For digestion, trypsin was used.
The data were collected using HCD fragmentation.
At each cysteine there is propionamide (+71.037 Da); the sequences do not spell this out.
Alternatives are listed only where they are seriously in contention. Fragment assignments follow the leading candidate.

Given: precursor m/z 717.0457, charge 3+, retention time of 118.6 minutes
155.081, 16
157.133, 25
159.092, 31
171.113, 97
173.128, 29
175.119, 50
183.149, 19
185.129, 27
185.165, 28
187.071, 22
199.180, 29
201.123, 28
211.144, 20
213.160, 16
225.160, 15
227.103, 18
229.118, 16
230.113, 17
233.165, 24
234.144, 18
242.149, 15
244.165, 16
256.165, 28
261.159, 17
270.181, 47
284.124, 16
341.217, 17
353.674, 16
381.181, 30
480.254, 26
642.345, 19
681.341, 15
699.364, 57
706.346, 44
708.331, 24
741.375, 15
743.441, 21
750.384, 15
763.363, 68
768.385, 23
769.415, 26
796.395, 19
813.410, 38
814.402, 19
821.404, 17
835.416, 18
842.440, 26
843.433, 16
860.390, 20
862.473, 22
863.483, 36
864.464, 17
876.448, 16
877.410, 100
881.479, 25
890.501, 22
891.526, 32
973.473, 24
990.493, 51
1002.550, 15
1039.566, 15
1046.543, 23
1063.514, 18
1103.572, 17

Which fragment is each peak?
[(877.410, "y8"), (171.113, "b2"), (763.363, "y7"), (699.364, "b8"), (990.493, "y9"), (270.181, "b3"), (706.346, "y6"), (813.410, "y8-64"), (381.181, "y3"), (173.128, "int. SL-28"), (201.123, "int. SL"), (480.254, "y4"), (881.479, "b10-18"), (973.473, "y9-17"), (233.165, "int. LF-28"), (1046.543, "b11"), (768.385, "b9-18"), (860.390, "y8-17"), (642.345, "y6-64"), (227.103, "int. PE"), (234.144, "y2"), (1103.572, "y10"), (230.113, "int. TGA"), (261.159, "int. LF"), (341.217, "b4"), (155.081, "int. GP"), (353.674, "y6^2"), (284.124, "int. GPE"), (229.118, "int. EV")]

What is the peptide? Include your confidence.
AVVAETGASLFLINGPEVM[Oxidation]SK (near certain)

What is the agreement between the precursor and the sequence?
The mass error is +0.8 ppm, as the calculated m/z is 717.0452.

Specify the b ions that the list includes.
b2, b3, b4, b8 and b11.